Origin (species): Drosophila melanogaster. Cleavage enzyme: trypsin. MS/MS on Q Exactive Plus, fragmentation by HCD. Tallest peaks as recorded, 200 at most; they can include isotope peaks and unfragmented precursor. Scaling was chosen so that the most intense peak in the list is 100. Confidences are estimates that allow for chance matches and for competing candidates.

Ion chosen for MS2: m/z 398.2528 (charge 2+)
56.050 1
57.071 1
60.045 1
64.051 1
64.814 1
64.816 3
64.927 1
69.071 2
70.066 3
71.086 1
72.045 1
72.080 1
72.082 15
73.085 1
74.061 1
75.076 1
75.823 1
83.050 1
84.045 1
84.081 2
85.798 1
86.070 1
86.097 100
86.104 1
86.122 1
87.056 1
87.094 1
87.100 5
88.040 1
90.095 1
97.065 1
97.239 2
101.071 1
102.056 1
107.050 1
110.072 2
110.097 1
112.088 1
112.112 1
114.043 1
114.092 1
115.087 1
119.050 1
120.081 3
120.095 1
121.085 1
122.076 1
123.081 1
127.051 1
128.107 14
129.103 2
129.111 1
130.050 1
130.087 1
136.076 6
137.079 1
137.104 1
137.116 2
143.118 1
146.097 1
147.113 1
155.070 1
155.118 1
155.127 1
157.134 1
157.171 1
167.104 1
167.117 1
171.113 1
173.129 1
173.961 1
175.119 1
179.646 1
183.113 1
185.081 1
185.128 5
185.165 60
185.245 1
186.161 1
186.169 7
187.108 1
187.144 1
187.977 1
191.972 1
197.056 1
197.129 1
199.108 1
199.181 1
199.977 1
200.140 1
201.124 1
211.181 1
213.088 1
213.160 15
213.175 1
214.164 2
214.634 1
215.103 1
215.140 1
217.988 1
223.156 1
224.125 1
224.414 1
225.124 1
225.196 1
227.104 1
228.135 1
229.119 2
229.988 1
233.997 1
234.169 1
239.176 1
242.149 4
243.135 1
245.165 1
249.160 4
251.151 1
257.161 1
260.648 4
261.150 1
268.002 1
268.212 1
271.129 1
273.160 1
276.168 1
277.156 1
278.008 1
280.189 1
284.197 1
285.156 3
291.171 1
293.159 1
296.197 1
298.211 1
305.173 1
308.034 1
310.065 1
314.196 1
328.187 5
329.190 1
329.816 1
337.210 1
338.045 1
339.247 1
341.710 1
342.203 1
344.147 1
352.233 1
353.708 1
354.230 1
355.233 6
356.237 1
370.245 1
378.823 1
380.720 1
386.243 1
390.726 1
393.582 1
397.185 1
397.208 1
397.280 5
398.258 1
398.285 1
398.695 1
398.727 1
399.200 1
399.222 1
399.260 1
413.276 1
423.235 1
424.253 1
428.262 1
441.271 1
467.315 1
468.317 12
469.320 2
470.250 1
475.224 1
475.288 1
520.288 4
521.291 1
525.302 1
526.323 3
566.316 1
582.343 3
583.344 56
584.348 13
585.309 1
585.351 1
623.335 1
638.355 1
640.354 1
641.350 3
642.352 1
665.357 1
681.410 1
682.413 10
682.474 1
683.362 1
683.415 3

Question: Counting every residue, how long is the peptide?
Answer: The peptide has 7 residues.

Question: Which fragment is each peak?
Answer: 185.128 = y1 +R[+10.0083], 242.149 = y2 +G, 355.233 = y3 +I, 468.317 = y4 +L, 583.344 = y5 +D, 682.413 = y6 +V, 341.710 = y6 2+, 213.160 = b2 +IV, 328.187 = b3 +D, 441.271 = b4 +L, 167.117 = y1-H2O, 225.124 = y2-NH3, 566.316 = y5-NH3, 185.165 = a2, 413.276 = a4, 143.118 = IG-CO internal, 171.113 = IG internal, 187.108 = VD-CO internal, 201.124 = DL-CO internal, 215.103 = VD internal, 229.119 = DL internal, 284.197 = LIG internal, 342.203 = DLI internal, 399.222 = DLIG internal, 72.082 = immonium V, 86.097 = immonium L/I, 88.040 = immonium D, 73.085 = immonium V M+1, 186.169 = a2 M+1, 214.164 = b2 M+1, 329.190 = b3 M+1, 356.237 = y3 M+1, 469.320 = y4 M+1, 584.348 = y5 M+1, 585.351 = y5 M+2, 683.415 = y6 M+1

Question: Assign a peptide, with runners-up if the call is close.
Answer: IVDLIGR[+10.0083]
Match confidence: 0.99

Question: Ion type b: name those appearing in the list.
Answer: b2, b3 and b4.